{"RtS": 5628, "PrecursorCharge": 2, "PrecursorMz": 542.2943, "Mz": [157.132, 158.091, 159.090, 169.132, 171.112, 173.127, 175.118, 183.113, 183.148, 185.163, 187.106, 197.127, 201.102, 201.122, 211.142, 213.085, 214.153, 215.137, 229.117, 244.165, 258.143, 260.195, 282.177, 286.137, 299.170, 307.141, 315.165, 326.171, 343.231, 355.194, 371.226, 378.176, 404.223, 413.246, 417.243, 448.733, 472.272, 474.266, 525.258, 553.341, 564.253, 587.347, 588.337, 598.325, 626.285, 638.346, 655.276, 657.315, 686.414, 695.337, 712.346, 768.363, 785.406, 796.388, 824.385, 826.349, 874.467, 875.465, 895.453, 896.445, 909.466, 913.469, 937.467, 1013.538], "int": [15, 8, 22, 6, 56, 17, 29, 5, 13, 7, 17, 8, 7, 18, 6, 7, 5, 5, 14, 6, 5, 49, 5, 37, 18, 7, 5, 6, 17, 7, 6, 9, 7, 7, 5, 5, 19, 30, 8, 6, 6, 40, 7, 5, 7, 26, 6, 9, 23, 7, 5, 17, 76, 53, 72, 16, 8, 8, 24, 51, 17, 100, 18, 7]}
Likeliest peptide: AVQFLNEIK, carrying a sodium ion in place of a proton (+21.982 Da) at an undetermined site (90%)
Measured neutral mass: 1082.574 Da
Annotation: 260.195 [y(2)], 525.258 [y(4)], 638.346 [y(5)], 785.406 [y(6)], 913.469 [y(7)], 171.112 [b(2)], 299.170 [b(3)], 824.385 [b(7)], 937.467 [b(8)], 895.453 [y(7)-18], 896.445 [y(7)-17], 796.388 [a(7)]

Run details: The protease here was trypsin. Fragmentation: HCD; instrument: Q Exactive.